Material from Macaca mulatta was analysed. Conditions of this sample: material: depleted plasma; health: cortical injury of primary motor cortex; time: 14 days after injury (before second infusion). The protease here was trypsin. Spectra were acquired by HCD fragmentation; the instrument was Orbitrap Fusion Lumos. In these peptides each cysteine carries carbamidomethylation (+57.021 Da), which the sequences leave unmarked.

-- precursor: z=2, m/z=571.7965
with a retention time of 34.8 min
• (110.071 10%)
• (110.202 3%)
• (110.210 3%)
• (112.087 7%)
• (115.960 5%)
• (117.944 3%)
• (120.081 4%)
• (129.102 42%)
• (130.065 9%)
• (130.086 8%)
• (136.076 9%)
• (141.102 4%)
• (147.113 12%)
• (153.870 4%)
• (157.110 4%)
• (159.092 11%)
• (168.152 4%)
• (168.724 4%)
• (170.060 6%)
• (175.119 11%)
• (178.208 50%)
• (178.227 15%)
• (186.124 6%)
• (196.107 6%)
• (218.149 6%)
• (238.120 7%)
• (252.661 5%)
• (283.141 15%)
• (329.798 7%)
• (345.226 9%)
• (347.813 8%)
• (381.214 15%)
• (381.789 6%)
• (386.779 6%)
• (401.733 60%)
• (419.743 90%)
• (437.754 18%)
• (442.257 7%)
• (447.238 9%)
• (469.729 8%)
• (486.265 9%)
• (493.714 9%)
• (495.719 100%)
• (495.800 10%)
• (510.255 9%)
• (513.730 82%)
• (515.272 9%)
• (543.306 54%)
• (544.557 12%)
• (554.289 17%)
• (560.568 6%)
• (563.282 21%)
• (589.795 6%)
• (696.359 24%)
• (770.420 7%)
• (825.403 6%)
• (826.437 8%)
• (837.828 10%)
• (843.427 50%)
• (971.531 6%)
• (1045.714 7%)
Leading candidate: NGKFSVEYAK [0.99]
Modified residues: none
Theoretical neutral mass: 1141.5768 Da
Explained intensity: 25%
Backbone bonds with an ion: 7 of 9
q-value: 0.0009
Cleavage: one end was not made by the enzyme
Order taken from the database: N1-G2, S5-V6
Explained peaks: y7 = 843.43, y1-H2O = 129.10, y6 = 696.36, precursor-NH3++ = 563.28, b3-NH3 = 283.14, y3 = 381.21, y1 = 147.11, y4 = 510.26, y8++ = 486.27, imm(Y) = 136.08, b4 = 447.24, y1-NH3 = 130.09, y7-H2O = 825.40, y2 = 218.15, y8 = 971.53, imm(F) = 120.08